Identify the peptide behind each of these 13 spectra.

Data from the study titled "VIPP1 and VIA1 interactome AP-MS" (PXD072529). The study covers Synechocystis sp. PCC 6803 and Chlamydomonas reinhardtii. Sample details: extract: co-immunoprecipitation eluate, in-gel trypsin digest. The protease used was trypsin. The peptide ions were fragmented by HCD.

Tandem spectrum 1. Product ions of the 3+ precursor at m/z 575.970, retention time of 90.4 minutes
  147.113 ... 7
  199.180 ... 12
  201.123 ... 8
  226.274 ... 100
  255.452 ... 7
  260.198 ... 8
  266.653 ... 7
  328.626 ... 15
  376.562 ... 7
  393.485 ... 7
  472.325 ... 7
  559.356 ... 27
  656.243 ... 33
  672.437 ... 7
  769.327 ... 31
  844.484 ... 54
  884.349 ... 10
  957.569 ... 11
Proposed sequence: HQM[+15.9949]QDLIGDLSLLAR - 0.90
Source protein: UDP-3-O-acyl-N-acetylglucosamine deacetylase (CHLRE_16g653350v5, A0A2K3CSZ9); Species: Chlamydomonas reinhardtii
Ions assigned:
844.48	y8
656.24	b5
769.33	b6
559.36	y5
328.63	b5 2+
957.57	y9
201.12	int. LS
472.33	y4
672.44	y6

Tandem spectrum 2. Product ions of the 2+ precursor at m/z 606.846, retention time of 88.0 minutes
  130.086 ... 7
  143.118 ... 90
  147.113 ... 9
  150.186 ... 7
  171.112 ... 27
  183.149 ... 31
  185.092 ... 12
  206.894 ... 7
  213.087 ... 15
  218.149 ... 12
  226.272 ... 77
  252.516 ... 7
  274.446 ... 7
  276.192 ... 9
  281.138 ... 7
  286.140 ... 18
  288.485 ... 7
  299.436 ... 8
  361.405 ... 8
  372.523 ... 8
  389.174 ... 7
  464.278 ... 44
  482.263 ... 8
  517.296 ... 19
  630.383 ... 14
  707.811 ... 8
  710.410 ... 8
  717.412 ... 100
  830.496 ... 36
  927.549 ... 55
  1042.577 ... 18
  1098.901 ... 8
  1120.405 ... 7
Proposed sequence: GIDPISLDALAK - 0.99
Source protein: Uncharacterized protein (CHLRE_09g397200v5, A0A2K3DD34); Species: Chlamydomonas reinhardtii
Ions assigned:
717.41	y7
143.12	a2
927.55	y9
464.28	y9 2+
830.50	y8
171.11	b2
517.30	y5
286.14	b3
1042.58	y10
213.09	int. DP
630.38	y6
218.15	y2
185.09	int. DP-CO
147.11	y1
130.09	y1-NH3

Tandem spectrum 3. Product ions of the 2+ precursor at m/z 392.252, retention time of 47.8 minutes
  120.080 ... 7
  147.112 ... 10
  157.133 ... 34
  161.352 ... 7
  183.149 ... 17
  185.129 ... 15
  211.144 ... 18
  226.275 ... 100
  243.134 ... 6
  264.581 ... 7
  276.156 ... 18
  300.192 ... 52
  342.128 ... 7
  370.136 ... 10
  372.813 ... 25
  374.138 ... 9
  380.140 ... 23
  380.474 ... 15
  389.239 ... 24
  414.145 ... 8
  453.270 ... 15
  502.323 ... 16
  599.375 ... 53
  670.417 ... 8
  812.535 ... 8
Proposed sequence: LAPLLEK - 0.99
Source protein: Eukaryotic translation initiation factor 3 subunit A (CHLRE_13g564250v5, A0A2K3CZ51); Species: Chlamydomonas reinhardtii
Ions assigned:
599.38	y5
300.19	y5 2+
157.13	a2
389.24	y3
211.14	int. PL
276.16	y2
183.15	int. PL-CO
502.32	y4
453.27	int. PLLE
185.13	b2
147.11	y1
670.42	y6
243.13	int. LE

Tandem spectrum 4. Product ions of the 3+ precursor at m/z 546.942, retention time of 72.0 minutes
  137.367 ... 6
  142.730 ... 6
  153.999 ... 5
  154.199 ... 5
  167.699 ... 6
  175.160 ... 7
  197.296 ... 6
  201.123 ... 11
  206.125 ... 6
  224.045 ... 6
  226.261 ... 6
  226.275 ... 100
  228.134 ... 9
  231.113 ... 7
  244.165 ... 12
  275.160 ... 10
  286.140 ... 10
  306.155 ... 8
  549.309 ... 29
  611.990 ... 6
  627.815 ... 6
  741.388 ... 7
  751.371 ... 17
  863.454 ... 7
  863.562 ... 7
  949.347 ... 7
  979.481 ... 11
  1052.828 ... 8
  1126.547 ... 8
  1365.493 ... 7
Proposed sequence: GDIVQFDISDPAHPK - 0.99
Source protein: Uncharacterized protein (CHLRE_03g166050v5, A8IFC8); Species: Chlamydomonas reinhardtii
Ions assigned:
549.31	y5
751.37	y7
244.17	y2
979.48	y9
286.14	b3
275.16	y5 2+
1126.55	y10
306.16	int. PAH

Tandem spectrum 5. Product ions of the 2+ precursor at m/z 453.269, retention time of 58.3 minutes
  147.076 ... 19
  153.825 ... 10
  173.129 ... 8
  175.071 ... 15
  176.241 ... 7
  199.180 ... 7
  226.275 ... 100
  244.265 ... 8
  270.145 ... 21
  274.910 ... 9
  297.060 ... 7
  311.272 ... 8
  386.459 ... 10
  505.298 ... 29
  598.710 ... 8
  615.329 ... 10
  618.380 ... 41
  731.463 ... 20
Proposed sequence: SSLLSSALK - 0.90
Source protein: phenylalanine--tRNA ligase (CHLRE_13g603900v5, A0A2K3D1B0); Species: Chlamydomonas reinhardtii
Ions assigned:
618.38	y6
505.30	y5
270.15	b3-H2O
731.46	y7
147.08	a2
175.07	b2

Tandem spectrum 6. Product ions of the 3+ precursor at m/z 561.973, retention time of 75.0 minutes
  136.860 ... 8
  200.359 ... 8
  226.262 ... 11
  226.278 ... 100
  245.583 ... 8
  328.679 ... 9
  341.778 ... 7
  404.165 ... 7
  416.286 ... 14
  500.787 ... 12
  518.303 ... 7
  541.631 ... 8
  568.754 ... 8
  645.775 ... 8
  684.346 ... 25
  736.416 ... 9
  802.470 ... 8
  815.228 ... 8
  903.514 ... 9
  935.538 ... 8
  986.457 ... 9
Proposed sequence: DPARPFPTGSELGVLK - 0.90
Source protein: Coatomer subunit delta (CHLRE_02g089100v5, A8I901); Species: Chlamydomonas reinhardtii
Ions assigned:
684.35	b6
416.29	y4
500.79	y10 2+
736.42	y14 2+
903.51	y9
802.47	y8

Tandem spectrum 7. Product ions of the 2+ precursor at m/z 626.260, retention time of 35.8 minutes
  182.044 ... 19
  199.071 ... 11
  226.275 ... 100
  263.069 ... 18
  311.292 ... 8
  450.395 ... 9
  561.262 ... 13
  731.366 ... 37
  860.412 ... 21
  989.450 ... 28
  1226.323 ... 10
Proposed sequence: DM[+15.9949]EEGLEQER - 0.90
Source protein: Uncharacterized protein (CHLRE_18g749797v5, A0A2K3CNK3); Species: Chlamydomonas reinhardtii
Ions assigned:
731.37	y6
989.45	y8
860.41	y7
263.07	b2
561.26	y4
199.07	b2-CH4SO

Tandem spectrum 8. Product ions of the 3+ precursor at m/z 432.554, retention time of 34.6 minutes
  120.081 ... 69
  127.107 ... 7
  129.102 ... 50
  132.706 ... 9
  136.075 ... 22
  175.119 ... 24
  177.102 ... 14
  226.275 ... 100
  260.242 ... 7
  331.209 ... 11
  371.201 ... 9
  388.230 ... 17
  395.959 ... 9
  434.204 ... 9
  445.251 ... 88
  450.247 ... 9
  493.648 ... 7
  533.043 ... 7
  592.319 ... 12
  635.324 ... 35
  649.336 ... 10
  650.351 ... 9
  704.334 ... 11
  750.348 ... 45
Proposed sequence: GKPGSGYGFGGGVR - 0.90
Source protein: Bacterial surface antigen (D15) domain-containing protein (CHLRE_09g388097v5, A0A2K3DDY0); Species: Chlamydomonas reinhardtii
Ions assigned:
445.25	y5
120.08	imm F
175.12	y1
136.08	imm Y
388.23	y4
592.32	y6
331.21	y3
704.33	b8
649.34	y7
371.20	y4-NH3

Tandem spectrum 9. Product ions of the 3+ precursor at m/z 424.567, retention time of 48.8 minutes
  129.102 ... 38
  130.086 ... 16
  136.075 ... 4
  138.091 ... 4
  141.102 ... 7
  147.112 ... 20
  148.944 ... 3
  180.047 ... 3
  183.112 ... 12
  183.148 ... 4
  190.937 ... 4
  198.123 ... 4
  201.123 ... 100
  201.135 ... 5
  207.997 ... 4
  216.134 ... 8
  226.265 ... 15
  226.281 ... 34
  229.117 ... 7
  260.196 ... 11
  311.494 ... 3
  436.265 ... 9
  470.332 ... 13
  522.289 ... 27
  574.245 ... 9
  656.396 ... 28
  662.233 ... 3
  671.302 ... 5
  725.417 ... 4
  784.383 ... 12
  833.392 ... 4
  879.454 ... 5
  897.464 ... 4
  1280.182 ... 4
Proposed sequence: DLGDSKGEPLLK - 0.99
Ions assigned:
201.12	a2
129.10	y1-H2O
656.40	y6
522.29	y10 2+
147.11	y1
130.09	y1-NH3
470.33	y4
260.20	y2
436.27	y8 2+
216.13	int. SK
229.12	b2
198.12	int. SK-H2O

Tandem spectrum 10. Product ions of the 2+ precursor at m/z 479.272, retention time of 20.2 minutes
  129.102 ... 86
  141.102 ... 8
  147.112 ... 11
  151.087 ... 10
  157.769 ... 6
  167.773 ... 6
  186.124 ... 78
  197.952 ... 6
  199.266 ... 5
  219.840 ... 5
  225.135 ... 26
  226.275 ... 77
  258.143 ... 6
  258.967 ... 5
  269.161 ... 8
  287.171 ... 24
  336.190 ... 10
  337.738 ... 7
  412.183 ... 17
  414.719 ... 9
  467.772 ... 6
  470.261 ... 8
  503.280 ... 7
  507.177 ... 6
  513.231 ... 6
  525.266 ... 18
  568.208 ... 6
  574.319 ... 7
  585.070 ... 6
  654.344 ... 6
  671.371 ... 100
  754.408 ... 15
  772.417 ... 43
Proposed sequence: GKTPAENIK - 0.99
Source protein: DNA-directed RNA polymerase subunit beta N-terminal section (rpoB1, Q8HTL6); Species: Chlamydomonas reinhardtii
Ions assigned:
671.37	y6
129.10	y1-H2O
186.12	b2
772.42	y7
287.17	b3
525.27	int. PAENI
412.18	int. PAEN
754.41	y7-H2O
147.11	y1
336.19	y6 2+
269.16	b3-H2O
470.26	precursor-H2O 2+
574.32	y5
503.28	y4
654.34	y6-NH3

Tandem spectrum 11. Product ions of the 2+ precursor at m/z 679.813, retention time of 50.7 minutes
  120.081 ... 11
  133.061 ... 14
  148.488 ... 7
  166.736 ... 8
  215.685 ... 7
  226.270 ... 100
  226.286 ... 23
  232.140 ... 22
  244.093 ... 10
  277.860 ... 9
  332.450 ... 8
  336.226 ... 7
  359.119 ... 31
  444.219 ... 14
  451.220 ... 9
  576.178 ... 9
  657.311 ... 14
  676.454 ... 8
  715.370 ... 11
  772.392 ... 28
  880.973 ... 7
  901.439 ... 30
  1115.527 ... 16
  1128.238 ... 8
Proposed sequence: DQDVEGGLTPDGR - 0.99
Source protein: Uncharacterized protein (CHLRE_07g332300v5, A0A2K3DJX6); Species: Chlamydomonas reinhardtii
Ions assigned:
359.12	b3
901.44	y9
772.39	y8
232.14	y2
1115.53	y11
444.22	y4
715.37	y7
244.09	b2
451.22	y9 2+

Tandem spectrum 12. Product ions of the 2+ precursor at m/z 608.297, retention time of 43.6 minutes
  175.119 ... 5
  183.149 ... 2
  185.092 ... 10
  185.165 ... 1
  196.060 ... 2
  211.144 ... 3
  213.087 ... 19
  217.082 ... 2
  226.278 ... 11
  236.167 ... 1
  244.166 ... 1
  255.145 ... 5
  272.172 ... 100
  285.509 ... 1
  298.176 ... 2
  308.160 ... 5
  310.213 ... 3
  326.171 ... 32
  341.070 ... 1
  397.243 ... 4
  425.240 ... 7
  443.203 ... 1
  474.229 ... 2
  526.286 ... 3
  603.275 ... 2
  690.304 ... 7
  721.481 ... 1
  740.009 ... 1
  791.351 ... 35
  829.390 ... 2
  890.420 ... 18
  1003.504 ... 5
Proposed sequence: DPLVTSESDPR - 0.99
Source protein: Uncharacterized protein (CHLRE_06g261800v5, A0A2K3DMS7); Species: Chlamydomonas reinhardtii
Ions assigned:
272.17	y2
791.35	y7
326.17	b3
213.09	b2
890.42	y8
185.09	a2
690.30	y6
425.24	b4
1003.50	y9
175.12	y1
308.16	b3-H2O
255.15	y2-NH3
397.24	a4
211.14	int. PL
526.29	b5
310.21	int. PLV
183.15	int. PL-CO
298.18	a3
829.39	b8
474.23	y4
217.08	int. SE
603.28	y5

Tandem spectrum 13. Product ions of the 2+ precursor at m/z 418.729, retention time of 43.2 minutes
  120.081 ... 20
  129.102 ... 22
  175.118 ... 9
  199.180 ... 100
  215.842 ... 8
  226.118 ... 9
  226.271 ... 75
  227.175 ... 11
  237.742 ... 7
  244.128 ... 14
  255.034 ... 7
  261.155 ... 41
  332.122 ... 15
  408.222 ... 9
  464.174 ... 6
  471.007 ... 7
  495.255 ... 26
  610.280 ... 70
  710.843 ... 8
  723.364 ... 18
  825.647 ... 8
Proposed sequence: LIDSFNK - 0.99
Source protein: Alpha-1,4 glucan phosphorylase (PHOA, Q2VA40); Species: Chlamydomonas reinhardtii
Ions assigned:
199.18	a2
610.28	y5
261.16	y2
495.26	y4
129.10	y1-H2O
120.08	imm F
723.36	y6
244.13	y2-NH3
227.18	b2
408.22	y3
464.17	int. DSFN